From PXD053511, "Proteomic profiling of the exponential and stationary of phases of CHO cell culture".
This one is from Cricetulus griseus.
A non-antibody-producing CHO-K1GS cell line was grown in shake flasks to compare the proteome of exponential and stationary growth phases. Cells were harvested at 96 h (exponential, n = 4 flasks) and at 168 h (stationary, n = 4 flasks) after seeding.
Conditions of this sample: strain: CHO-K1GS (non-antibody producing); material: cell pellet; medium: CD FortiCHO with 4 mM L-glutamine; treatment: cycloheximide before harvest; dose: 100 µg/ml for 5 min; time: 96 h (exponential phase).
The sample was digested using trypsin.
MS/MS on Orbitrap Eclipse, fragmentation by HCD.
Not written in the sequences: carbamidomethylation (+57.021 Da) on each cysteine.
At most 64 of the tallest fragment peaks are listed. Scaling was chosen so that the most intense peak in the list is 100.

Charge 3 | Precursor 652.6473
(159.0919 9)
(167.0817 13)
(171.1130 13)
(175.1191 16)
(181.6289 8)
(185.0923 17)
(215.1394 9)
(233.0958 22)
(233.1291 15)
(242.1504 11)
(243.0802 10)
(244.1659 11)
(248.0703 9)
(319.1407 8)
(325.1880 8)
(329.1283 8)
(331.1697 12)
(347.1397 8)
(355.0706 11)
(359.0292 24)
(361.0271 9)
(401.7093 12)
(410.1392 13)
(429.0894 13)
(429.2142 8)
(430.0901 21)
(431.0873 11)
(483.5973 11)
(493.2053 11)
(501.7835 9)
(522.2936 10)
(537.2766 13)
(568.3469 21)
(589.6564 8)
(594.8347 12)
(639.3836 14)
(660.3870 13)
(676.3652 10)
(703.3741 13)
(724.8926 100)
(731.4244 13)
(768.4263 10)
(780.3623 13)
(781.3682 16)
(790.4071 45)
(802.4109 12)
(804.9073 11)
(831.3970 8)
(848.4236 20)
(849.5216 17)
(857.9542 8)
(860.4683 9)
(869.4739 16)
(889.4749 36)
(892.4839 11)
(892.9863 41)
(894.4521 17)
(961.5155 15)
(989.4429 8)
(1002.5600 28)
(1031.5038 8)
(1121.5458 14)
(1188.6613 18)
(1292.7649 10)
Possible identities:
* EMSCPYSVLVSGDIKDR (99%)
Modifications: only the fixed ones
Order not fixed by the main ion series: E1-M2, S7-V8, G12-D16
Fragment assignments:
ion	m/z
y1	175.1191
a2	233.0958
b2-H2O	243.0802
y9(2+)	501.7835
y11(2+)	594.8347
y12(2+)	676.3652
y6	703.3741
y13(2+)	724.8926
y7	790.4071
y14(2+)	804.9073
y15(2+)	848.4236
y8	889.4749
y9	1002.5600
y11	1188.6613
Likely interfering peptide: AICTEAGLMALR, 2+, precursor 653.34. Ions: y6 660.3870, y7 731.4244, y8 860.4683, y9 961.5155, y10 1121.5458